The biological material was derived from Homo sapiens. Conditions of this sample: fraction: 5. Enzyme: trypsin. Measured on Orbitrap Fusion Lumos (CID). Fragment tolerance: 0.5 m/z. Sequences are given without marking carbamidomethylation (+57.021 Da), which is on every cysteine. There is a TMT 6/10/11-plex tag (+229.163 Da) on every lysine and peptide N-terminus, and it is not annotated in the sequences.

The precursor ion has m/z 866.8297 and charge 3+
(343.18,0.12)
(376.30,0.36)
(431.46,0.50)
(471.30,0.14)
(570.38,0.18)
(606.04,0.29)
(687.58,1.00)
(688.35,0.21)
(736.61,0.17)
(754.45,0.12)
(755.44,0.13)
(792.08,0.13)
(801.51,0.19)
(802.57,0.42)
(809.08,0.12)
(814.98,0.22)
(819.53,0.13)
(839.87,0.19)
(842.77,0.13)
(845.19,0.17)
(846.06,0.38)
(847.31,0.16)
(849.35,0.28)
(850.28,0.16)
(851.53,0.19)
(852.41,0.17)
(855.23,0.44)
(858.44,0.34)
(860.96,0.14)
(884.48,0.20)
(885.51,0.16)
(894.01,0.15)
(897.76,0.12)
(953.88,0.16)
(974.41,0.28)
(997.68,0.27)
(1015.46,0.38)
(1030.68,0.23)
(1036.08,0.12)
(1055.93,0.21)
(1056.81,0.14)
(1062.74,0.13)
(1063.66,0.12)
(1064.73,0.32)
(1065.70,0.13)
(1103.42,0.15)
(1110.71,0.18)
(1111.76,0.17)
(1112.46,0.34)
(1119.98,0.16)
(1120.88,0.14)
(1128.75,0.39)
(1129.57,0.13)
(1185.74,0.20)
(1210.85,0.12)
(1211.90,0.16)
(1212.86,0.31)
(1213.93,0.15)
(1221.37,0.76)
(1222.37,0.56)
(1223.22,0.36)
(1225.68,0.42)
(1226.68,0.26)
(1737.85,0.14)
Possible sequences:
1. LQVGQELIDYFSDKQK (prob. 99%)
Molecular formula: C110[13C]12H195N24[15N]3O34 | Calculated mass: 2597.4673 Da | Mass error: -0.0 ppm | Cleavages seen: 11 of 15 | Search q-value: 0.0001 | Source protein: CLIP-associating protein 1 (CLASP1, Q7Z460) | Position in protein: 21-36 | Observed mass: 2597.467 Da | Residues the ladder does not order: G4-Q5, F11-D13, K14-Q15
Identified fragments:
(343.18,0.12) <b1>
(376.30,0.36) <y1>
(431.46,0.50) <y3^2+>
(471.30,0.14) <b2>
(570.38,0.18) <b3>
(606.04,0.29) <y6^2+>
(687.58,1.00) <y7^2+>
(688.35,0.21) <?>
(736.61,0.17) <?>
(754.45,0.12) <?>
(755.44,0.13) <b5>
(792.08,0.13) <?>
(801.51,0.19) <y9^2+>
(802.57,0.42) <?>
(809.08,0.12) <?>
(814.98,0.22) <?>
(819.53,0.13) <?>
(839.87,0.19) <?>
(842.77,0.13) <?>
(845.19,0.17) <?>
(846.06,0.38) <?>
(847.31,0.16) <?>
(849.35,0.28) <?>
(850.28,0.16) <?>
(851.53,0.19) <?>
(852.41,0.17) <?>
(855.23,0.44) <?>
(858.44,0.34) <y10^2+>
(860.96,0.14) <?>
(884.48,0.20) <b6>
(885.51,0.16) <?>
(894.01,0.15) <?>
(897.76,0.12) <?>
(953.88,0.16) <?>
(974.41,0.28) <?>
(997.68,0.27) <b7>
(1015.46,0.38) <y13^2+>
(1030.68,0.23) <?>
(1036.08,0.12) <?>
(1055.93,0.21) <?>
(1056.81,0.14) <?>
(1062.74,0.13) <?>
(1063.66,0.12) <?>
(1064.73,0.32) <y14^2+>
(1065.70,0.13) <?>
(1103.42,0.15) <?>
(1110.71,0.18) <b8>
(1111.76,0.17) <?>
(1112.46,0.34) <b15^2+>
(1119.98,0.16) <?>
(1120.88,0.14) <?>
(1128.75,0.39) <y15^2+>
(1129.57,0.13) <?>
(1185.74,0.20) <?>
(1210.85,0.12) <y6>
(1211.90,0.16) <?>
(1212.86,0.31) <?>
(1213.93,0.15) <?>
(1221.37,0.76) <?>
(1222.37,0.56) <?>
(1223.22,0.36) <?>
(1225.68,0.42) <b9>
(1226.68,0.26) <b9 isotope>
(1737.85,0.14) <b13>